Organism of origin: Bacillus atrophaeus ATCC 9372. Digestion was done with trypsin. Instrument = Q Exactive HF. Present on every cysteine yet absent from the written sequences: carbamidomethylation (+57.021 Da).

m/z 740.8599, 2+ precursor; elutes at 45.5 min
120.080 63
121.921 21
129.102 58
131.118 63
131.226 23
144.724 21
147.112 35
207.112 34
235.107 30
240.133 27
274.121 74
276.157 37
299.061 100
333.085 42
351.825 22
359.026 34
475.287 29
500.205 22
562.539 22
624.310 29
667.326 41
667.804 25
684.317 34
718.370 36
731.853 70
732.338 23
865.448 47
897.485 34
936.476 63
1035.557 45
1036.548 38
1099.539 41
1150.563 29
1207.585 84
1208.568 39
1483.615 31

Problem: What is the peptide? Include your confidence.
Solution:
1. LCGDVAFNEAKEK (confidence 0.99)

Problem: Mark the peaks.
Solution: imm. F (120.080), y1-H2O+ (129.102), y1+ (147.112), b2+ (274.121), y2+ (276.157), internal CGD (333.085), y4+ (475.287), b12++ (667.804), y12++ (684.317), y6+ (718.370), precursor-H2O++ (731.853), precursor-NH3++ (732.338), y7+ (865.448), y8+ (936.476), y9+ (1035.557), y10+ (1150.563), y11+ (1207.585)

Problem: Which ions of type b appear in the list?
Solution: b2 and b12.